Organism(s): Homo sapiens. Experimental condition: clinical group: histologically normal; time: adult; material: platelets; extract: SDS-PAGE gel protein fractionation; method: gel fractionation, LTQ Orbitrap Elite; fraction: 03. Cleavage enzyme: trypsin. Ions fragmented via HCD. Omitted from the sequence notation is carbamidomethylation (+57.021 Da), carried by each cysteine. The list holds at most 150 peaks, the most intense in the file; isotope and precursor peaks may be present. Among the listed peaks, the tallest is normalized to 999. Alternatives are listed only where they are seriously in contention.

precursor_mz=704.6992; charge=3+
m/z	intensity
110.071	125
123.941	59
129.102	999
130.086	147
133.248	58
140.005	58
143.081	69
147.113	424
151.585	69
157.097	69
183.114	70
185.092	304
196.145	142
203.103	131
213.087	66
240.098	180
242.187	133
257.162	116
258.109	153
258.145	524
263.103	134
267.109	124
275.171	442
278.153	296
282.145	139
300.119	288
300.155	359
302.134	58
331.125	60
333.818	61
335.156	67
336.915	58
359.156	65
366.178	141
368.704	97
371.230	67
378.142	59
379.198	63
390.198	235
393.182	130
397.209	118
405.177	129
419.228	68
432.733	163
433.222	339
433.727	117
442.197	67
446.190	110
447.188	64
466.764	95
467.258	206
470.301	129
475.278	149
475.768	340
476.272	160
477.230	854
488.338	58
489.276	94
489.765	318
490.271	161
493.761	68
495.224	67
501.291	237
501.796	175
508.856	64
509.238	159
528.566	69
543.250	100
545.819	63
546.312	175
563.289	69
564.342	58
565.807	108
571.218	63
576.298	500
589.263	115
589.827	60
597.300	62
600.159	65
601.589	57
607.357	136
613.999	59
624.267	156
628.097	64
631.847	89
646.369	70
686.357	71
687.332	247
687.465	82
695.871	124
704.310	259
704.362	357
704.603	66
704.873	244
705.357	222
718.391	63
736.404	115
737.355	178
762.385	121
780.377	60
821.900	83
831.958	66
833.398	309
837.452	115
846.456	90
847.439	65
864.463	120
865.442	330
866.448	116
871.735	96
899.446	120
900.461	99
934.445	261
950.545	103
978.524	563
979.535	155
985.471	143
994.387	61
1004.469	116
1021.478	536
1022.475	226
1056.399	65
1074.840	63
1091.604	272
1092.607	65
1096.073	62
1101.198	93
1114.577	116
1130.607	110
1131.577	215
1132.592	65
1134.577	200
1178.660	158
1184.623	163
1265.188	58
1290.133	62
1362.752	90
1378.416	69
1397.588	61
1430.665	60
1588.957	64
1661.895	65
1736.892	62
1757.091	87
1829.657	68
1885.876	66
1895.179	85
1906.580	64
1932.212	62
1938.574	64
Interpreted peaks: y1 at 147.113; y2 at 275.171; y3 at 390.198; y4 at 477.230; y5 at 576.298; y7 at 833.398; y8 at 934.445; y9 at 1021.478; y10 at 1134.577; y14++ at 821.900; b2 at 242.187; b3 at 371.230; b4 at 470.301; b5 at 607.357; b6 at 736.404; b6++ at 368.704; b7 at 865.442; b7++ at 433.222; b8 at 978.524; b8++ at 489.765; b9 at 1091.604; b9++ at 546.312; b10 at 1178.660; b10++ at 589.827; y1-H2O at 129.102; y1-NH3 at 130.086; y2-H2O at 257.162; y2-NH3 at 258.145; y6-H2O at 686.357; y6-NH3 at 687.332; y9-NH3 at 1004.469; b6-H2O at 718.391; b7-H2O at 847.439; b11-NH3++ at 631.847; b12-H2O++ at 695.871; a7 at 837.452; int. EQ-H2O at 240.098; int. EQ at 258.109; int. HE at 267.109; int. VSD at 302.134; int. SDQ at 331.125; int. TEQ at 359.156; int. EVH at 366.178; int. STEQ at 446.190; int. HEQ(+0.98)L at 509.238; Imm-H at 110.071; b7++ iso1 at 433.727; b8++ iso1 at 490.271; b7 iso1 at 866.448; b8 iso1 at 979.535; y9 iso1 at 1022.475; b9 iso1 at 1092.607
Proposed peptide: LKEVHEQ(+0.98)LLSTEQVSDQK (prob. 0.99)
Modified residues: deamidation on Q7
Monoisotopic mass: 2111.0746 Da
Error: +0.5 ppm
Intensity explained: 51%
Backbone bonds with an ion: 15 of 17
Protein match: Multimerin-1 (MMRN1, Q13201)
Residues: 513-530
Precursor neutral mass: 2111.076 Da
Residues whose order the peaks leave open: L1-K2, E12-Q13